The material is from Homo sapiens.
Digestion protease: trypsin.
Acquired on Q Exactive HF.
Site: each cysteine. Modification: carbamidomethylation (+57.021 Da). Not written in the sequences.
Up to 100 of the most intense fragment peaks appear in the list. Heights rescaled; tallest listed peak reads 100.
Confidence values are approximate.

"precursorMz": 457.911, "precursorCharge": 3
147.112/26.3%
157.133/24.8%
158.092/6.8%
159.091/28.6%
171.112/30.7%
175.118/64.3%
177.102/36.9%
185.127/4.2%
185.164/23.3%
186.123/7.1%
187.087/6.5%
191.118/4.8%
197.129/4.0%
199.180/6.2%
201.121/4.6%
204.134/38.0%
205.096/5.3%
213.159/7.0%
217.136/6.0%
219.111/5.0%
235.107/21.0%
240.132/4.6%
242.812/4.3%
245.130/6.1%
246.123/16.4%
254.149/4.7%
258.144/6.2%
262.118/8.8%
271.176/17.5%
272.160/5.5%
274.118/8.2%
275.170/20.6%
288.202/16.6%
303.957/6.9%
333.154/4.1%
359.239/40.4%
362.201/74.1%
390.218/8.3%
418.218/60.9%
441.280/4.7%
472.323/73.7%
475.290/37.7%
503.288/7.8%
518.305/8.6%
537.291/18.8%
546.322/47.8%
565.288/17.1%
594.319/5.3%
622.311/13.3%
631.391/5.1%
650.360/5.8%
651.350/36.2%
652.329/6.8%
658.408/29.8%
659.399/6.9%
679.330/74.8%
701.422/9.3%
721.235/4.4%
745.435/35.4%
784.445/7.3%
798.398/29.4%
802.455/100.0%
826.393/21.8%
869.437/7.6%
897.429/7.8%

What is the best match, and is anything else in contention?
RGFGFGGFAISAGK [99%]

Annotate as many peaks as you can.
mz,ion
679.330,b_7
362.201,y_4
418.218,b_4
546.322,y_6
204.134,y_2
475.290,y_5
798.398,a_8
147.112,y_1
826.393,b_8
275.170,y_3
537.291,a_5
565.288,b_5
622.311,b_6
262.118,internal-GFG
897.429,b_9
869.437,a_9
186.123,y_2-H2O
258.144,y_3-NH3
272.160,internal-AIS
254.149,internal-AIS-H2O
333.154,internal-GGFA

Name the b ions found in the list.
b4, b5, b6, b7, b8 and b9.